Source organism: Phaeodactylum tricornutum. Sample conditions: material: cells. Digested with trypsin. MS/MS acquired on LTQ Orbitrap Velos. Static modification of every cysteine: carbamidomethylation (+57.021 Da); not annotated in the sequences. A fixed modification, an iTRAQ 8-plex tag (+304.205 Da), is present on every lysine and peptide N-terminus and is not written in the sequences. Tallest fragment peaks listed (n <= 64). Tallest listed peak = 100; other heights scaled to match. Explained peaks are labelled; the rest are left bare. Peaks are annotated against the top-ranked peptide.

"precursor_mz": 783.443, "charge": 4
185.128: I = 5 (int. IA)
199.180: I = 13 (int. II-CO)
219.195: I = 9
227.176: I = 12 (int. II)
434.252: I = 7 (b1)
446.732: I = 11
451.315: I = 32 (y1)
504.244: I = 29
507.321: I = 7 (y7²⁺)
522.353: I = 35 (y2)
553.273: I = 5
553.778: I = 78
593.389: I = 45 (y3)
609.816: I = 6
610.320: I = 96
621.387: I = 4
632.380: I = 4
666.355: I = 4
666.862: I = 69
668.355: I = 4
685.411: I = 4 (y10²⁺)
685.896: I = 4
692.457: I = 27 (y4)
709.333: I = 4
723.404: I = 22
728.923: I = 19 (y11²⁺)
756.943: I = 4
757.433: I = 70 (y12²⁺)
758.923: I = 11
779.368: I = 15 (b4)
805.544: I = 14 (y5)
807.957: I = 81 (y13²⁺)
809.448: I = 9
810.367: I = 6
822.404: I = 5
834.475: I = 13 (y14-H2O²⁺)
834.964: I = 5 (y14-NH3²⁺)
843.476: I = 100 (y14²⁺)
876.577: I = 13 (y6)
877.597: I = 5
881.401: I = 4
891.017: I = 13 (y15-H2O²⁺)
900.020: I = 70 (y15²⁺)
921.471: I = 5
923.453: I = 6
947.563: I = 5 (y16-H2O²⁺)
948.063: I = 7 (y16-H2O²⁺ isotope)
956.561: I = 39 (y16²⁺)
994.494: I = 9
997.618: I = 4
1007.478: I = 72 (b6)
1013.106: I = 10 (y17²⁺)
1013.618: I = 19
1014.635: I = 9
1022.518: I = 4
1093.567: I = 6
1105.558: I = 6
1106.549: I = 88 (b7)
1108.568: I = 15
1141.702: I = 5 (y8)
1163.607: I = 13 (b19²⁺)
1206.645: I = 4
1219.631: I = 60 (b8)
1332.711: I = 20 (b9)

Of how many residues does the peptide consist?
24 residues.

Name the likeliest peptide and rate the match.
ETEDLDVIIIATGSEVQHALVAAK
Confidence: 0.99
Close rivals: none

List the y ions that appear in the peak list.
y1, y2, y3, y4, y5, y6, y7, y8, y10, y11, y12, y13, y14, y15, y16 and y17.

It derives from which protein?
Transketolase (PTTT1_LOCUS46362, A0A8J9SVE5), residues 569 to 592; it is shared, with other genes numbering 1.

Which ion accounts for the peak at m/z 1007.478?
Ion: b6. m/z: 1007.478. Corresponds to the first 6 residues (ETEDLD), charge 1+.

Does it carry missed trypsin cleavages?
Zero.